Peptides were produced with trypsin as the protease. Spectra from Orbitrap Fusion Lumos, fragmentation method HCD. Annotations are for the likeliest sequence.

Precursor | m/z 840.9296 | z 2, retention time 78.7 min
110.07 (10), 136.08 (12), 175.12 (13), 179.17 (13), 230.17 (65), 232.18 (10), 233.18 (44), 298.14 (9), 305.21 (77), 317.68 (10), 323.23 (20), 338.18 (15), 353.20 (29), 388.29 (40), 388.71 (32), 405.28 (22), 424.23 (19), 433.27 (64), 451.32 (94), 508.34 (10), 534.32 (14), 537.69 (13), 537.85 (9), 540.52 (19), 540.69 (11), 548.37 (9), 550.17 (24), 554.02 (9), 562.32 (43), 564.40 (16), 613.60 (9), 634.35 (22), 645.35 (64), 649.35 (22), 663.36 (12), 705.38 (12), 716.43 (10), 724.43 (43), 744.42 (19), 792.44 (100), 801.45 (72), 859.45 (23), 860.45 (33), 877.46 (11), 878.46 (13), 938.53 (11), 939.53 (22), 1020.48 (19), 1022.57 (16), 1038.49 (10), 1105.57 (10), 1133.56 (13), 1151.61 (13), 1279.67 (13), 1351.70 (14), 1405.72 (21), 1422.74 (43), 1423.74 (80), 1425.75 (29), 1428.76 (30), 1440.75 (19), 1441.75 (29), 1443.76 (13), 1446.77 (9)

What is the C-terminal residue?
Lysine [K].

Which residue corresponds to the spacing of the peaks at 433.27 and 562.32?
Observed difference: 129.05. Matching residue: glutamate (E). Residue mass: 129.04.

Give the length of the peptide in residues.
The peptide has 8 residues.

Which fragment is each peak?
{"y1 +K[+304.2071]": 451.32, "y2 +L": 564.40, "y3 +C[+57.0215]": 724.43, "y5 +VD": 938.53, "b1 +[+304.2071]-Q": 433.27, "b2 +E": 562.32, "b3-98": 645.35, "b4-98": 744.42, "b5-98": 859.45, "a1": 405.28, "a2": 534.32, "cleaved tag": 305.21}

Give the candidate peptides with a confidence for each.
#1 [+304.2071]-QET[+79.9663]VDC[+57.0215]LK[+304.2071] | almost certain, 99%

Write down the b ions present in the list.
b1 and b2.

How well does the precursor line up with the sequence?
The theoretical m/z is 840.9298, which gives an error of -0.3 ppm.

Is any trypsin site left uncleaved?
No missed cleavages.